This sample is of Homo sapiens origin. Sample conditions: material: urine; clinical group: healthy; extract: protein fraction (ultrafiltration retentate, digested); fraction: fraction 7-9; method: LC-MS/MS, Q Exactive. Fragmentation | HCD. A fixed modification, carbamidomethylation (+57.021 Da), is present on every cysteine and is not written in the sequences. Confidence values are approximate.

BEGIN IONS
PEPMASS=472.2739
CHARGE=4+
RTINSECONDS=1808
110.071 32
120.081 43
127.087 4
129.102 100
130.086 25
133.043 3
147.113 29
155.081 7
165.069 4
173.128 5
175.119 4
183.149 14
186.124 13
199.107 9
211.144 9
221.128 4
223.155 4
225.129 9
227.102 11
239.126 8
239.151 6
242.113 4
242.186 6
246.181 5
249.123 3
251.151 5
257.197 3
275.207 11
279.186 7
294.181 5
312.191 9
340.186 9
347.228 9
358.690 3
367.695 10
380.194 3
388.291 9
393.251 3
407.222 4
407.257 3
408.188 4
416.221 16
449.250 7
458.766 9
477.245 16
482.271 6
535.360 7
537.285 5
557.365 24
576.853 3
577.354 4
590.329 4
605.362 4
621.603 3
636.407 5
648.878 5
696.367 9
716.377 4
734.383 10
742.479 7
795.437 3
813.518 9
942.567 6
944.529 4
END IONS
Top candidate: PEIHLSGPLEAGKPITVK (99%)
Modifications: none; Monoisotopic mass: 1885.0673 Da; Error: -0.4 ppm; Matched intensity: 72%; Bonds covered: 14 of 17
Ion assignments: 110.071 (immonium H), 127.087 (int. GP-CO), 129.102 (y1-H2O+), 130.086 (y1-NH3+), 147.113 (y1+), 155.081 (int. GP), 183.149 (int. PL-CO), 186.124 (int. GK), 199.107 (a2+), 211.144 (int. PL), 223.155 (int. IH-CO), 227.102 (b2+), 239.126 (b4++), 242.113 (int. SGP), 246.181 (y2+), 251.151 (int. IH), 279.186 (y5++), 312.191 (a3+), 340.186 (b3+), 347.228 (y3+), 358.690 (b7-H2O++), 367.695 (b7++), 380.194 (int. EIH), 416.221 (b8++), 449.250 (a4+), 477.245 (b4+), 537.285 (b10++), 557.365 (y5+), 576.853 (y11++), 577.354 (y11++ 13C), 590.329 (b5+), 605.362 (y12++), 648.878 (y13++), 716.377 (b7-H2O+), 734.383 (b7+), 742.479 (y7+), 813.518 (y8+), 942.567 (y9+)